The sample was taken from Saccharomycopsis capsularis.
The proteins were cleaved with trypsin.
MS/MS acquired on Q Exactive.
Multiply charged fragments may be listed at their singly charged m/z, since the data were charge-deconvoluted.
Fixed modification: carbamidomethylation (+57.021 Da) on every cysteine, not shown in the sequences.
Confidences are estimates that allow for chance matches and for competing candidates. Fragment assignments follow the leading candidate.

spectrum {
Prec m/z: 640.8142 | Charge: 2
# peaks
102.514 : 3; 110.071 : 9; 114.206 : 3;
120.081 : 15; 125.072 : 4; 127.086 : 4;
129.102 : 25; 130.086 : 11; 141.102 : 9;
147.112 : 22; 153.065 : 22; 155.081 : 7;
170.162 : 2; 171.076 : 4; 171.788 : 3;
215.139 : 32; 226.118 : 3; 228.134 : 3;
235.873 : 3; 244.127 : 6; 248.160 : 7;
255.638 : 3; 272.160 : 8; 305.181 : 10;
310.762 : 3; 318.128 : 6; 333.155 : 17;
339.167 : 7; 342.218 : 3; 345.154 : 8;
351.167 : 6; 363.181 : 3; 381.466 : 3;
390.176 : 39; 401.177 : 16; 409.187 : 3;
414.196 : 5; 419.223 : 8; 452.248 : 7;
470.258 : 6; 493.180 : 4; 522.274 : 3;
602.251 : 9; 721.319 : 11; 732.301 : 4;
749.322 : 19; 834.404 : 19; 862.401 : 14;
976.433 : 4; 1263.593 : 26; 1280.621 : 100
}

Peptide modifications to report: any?
No modification to report.

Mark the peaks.
Imm-F	120.081
y1-18	129.102
y1-17	130.086
y1	147.112
y2	248.160
y3	305.181
b3	401.177
y4	419.223
b5	602.251
b6	749.322
a7	834.404
b7	862.401
precursor	1280.621

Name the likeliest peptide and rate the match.
REDSNFINGTK, probability 99%

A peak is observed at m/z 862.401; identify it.
m/z 862.401 corresponds to b7, i.e. the first 7 residues (REDSNFI), charge 1+.

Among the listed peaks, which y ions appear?
y1, y2, y3 and y4.